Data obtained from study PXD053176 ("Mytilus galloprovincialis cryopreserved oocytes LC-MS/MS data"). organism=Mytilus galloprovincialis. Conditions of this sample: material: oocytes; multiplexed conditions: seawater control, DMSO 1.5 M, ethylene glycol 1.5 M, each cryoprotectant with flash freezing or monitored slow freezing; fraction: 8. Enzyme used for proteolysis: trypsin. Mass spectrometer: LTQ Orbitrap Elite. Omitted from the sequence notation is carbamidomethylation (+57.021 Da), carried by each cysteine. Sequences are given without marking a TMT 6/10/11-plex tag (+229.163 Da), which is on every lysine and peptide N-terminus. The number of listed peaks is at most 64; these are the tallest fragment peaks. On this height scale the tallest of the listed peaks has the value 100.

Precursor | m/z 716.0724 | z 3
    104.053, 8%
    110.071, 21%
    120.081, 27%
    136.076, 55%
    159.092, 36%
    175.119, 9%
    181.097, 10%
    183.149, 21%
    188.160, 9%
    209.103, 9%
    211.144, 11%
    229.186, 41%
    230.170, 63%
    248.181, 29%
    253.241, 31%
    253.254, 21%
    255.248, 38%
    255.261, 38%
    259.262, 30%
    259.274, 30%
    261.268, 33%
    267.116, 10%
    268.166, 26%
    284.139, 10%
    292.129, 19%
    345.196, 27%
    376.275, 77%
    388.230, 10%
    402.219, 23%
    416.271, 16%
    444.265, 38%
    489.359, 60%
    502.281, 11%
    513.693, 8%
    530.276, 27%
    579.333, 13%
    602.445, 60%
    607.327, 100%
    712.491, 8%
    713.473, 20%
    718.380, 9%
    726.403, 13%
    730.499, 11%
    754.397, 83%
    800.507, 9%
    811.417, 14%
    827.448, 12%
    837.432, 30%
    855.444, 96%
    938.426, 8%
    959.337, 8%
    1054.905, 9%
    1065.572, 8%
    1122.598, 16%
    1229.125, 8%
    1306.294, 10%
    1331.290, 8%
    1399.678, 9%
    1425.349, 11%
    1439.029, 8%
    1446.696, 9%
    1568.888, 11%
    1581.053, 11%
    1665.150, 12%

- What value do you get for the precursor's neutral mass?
  Using (m/z − 1.00728) × 3, the mass is 2145.195 Da.

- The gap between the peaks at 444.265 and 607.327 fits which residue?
  The gap is 163.062, which matches tyrosine (Y), residue mass 163.063.

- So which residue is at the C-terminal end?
  Lysine, i.e. K.

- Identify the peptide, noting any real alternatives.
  {"DVYFTPLGMYQLLK": "99%"}

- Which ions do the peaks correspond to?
  376.275 y1, 489.359 y2, 602.445 y3, 730.499 y4, 345.196 b1, 444.265 b2, 607.327 b3, 754.397 b4, 855.444 b5, 1065.572 b7, 1122.598 b8, 712.491 y4-H2O, 713.473 y4-NH3, 837.432 b5-H2O, 416.271 a2, 579.333 a3, 726.403 a4, 827.448 a5, 183.149 int PL-CO, 211.144 int PL, 268.166 int PLG, 292.129 int YQ, 104.053 imm(M), 120.081 imm(F), 136.076 imm(Y), 230.170 whole tag

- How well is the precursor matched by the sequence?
  +0.2 ppm, based on a calculated m/z of 716.0723.

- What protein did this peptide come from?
  ATP synthase mitochondrial F1 complex assembly factor 1 (MGAL_10B051296, A0A8B6GT37), residues 215 to 228.

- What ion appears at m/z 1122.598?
  That peak, m/z 1122.598, is b8: the first 8 residues (DVYFTPLG), charge 1+.

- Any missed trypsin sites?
  None present.